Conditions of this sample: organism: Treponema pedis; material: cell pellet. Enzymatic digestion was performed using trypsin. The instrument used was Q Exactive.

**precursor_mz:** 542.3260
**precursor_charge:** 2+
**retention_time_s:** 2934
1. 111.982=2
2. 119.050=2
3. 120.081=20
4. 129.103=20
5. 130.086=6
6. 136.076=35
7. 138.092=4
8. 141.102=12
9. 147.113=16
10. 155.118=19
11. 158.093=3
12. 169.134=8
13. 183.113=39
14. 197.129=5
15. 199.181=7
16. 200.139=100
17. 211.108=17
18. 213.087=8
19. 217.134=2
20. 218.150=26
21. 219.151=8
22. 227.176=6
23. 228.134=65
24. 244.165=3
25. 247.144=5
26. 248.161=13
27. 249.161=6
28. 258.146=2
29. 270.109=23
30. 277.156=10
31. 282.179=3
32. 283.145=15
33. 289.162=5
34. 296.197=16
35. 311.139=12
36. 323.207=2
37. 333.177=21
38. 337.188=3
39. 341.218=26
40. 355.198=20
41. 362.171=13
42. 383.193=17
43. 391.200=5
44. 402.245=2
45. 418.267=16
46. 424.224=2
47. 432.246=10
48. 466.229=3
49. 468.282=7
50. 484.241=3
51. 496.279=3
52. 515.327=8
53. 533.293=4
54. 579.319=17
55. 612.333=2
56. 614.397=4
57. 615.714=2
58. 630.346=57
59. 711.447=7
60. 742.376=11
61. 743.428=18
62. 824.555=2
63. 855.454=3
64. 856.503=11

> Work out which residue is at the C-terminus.
K, that is, lysine.

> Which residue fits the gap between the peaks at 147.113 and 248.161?
Observed difference: 101.048. Matching residue: threonine (T). Residue mass: 101.048.

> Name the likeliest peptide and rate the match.
NLLLPDGITK
Match probability: 0.99
Close rivals: n/a

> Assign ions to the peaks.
[(147.11, "y1 +K"), (248.16, "y2 +T"), (418.27, "y4 +GI"), (533.29, "y5 +D"), (630.35, "y6 +P"), (743.43, "y7 +L"), (228.13, "b2 +NL"), (341.22, "b3 +L"), (129.10, "y1-18"), (130.09, "y1-17"), (258.15, "y5-18^2+"), (612.33, "y6-18"), (211.11, "b2-17"), (323.21, "b3-18"), (200.14, "a2"), (199.18, "LL-28 internal"), (213.09, "PD internal"), (227.18, "LL internal"), (270.11, "PDG internal"), (383.19, "LPDG internal"), (484.24, "PDGIT internal")]

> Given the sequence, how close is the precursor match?
From the calculated m/z, 542.3241, an error of +3.6 ppm follows.

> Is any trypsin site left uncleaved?
Zero.

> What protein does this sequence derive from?
Rpn family recombination-promoting nuclease/putative transposase (TPE_2762, S6A9A5, Treponema pedis), residues 68 to 77.

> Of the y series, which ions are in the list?
y1, y2, y4, y5, y6 and y7.